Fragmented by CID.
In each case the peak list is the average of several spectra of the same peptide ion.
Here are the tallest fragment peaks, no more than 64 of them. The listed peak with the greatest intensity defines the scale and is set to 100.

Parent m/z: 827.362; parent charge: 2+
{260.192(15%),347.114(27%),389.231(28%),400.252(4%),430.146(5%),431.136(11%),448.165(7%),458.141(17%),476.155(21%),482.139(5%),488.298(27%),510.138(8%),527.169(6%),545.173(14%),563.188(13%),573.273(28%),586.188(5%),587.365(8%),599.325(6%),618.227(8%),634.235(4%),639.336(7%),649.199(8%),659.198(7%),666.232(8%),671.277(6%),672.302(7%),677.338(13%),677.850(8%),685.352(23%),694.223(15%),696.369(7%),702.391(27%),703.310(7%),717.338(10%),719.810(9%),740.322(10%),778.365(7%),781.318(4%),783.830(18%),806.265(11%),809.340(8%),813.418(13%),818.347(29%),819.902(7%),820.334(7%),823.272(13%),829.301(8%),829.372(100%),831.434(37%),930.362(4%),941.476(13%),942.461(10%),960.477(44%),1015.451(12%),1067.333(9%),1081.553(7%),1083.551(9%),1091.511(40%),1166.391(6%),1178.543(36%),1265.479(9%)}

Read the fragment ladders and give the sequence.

Precursor m/z 827.362 at 2+ works out to 1652.709 Da neutral mass.

y series from the C-terminal end, starting value H2O + H+ (19.018):
y2 260.192: +241.174 = a gap (could be K + L/I, in either order)
y3 389.231: +129.039 = E
y4 488.298: +99.067 = V
y5 587.365: +99.067 = V
y6 702.391: +115.026 = D
y7 831.434: +129.043 = E
y8 960.477: +129.043 = E
y9 1091.511: +131.034 = M
y10 1178.543: +87.032 = S
Delta mass, final y ion to intact peptide (MH+): 475.17 = a stretch of undetermined residues

b ladder, starting at 1.007 for a proton, read from the N-terminus:
b ion 347.114: +346.107 = a stretch of undetermined residues
b ion 476.155: +129.041 = E
b ion 563.188: +87.033 = S
b ion 694.223: +131.035 = M
b ion 823.272: +129.049 = E
b ion 1067.333: +244.061 = a gap (could be D + E, in either order)
b ion 1166.391: +99.058 = V
b ion 1265.479: +99.088 = V
(MH+ - H2O) less the final b ion: 370.23 = a stretch of undetermined residues

That gives (346.107 Da)ESMEEDVVE(241.174 Da); these steps do not settle the rest.

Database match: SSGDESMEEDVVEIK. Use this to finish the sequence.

346.107 Da is SSGD, whose residues add up to 346.112.
241.174 Da is IK, whose residues add up to 241.179.
Total: 1652.709 Da calculated, 1652.709 Da from the precursor.

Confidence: confident
Assigned peaks:
| m/z | ion |
|---|---|
| 960.477 | y8 |
| 1091.511 | y9 |
| 831.434 | y7 |
| 1178.543 | y10 |
| 818.347 | parent-H2O²⁺ |
| 389.231 | y3 |
| 488.298 | y4 |
| 347.114 | b4 |
| 702.391 | y6 |
| 685.352 | y6-NH3 |
| 476.155 | b5 |
| 783.830 | y14²⁺ |
| 458.141 | b5-H2O |
| 260.192 | y2 |
| 694.223 | b7 |
| 545.173 | b6-H2O |
| 823.272 | b8 |
| 563.188 | b6 |
| 813.418 | y7-H2O |
| 942.461 | y8-H2O |
| 740.322 | y13²⁺ |
| 1265.479 | b12 |
| 1067.333 | b10 |
| 666.232 | a7 |
| 587.365 | y5 |
| 703.310 | y12-NH3²⁺ |
| 448.165 | a5 |
| 1166.391 | b11 |